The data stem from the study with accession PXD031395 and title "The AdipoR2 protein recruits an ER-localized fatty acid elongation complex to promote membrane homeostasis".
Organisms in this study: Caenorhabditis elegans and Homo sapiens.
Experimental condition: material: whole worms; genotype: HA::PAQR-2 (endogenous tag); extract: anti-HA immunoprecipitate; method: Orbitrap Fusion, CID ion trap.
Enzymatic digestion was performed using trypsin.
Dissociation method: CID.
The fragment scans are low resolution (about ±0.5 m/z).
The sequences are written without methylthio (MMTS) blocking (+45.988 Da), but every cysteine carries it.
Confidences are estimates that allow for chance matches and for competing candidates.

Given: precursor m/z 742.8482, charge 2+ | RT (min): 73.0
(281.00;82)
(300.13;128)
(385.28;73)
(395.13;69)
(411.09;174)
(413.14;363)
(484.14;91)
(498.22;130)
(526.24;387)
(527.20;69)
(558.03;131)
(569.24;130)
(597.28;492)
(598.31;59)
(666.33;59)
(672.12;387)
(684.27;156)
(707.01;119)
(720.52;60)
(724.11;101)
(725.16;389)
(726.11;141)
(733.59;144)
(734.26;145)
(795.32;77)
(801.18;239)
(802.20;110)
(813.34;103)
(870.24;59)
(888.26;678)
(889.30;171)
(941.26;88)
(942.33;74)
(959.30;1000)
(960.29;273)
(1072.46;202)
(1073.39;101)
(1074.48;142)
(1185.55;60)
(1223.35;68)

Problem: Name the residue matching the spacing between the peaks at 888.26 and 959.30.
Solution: The gap amounts to 71.04; the matching residue is alanine (A) at residue mass 71.04.

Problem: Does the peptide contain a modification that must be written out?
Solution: Nope.

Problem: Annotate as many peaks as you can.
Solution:
411.09 y3
558.03 y4
672.12 y5
801.18 y6
888.26 y7
959.30 y8
1072.46 y9
1185.55 y10
300.13 b3
413.14 b4
526.24 b5
597.28 b6
684.27 b7
813.34 b8
1074.48 b10
1223.35 b11
870.24 y7-H2O
941.26 y8-H2O
395.13 b4-H2O
666.33 b7-H2O
795.32 b8-H2O
385.28 a4
498.22 a5
569.24 a6
733.59 precursor-H2O^2
527.20 b5 isotope
598.31 b6 isotope
802.20 y6 isotope
889.30 y7 isotope
960.29 y8 isotope
1073.39 y9 isotope

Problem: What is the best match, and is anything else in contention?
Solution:
1. GLELIASENFCSR (confidence 0.99)

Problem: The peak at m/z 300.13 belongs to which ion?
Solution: Peak m/z 300.13 -> b3: the first 3 residues (GLE), charge 1+.

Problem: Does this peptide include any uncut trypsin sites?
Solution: None were missed.

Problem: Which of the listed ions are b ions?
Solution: b3, b4, b5, b6, b7, b8, b10 and b11.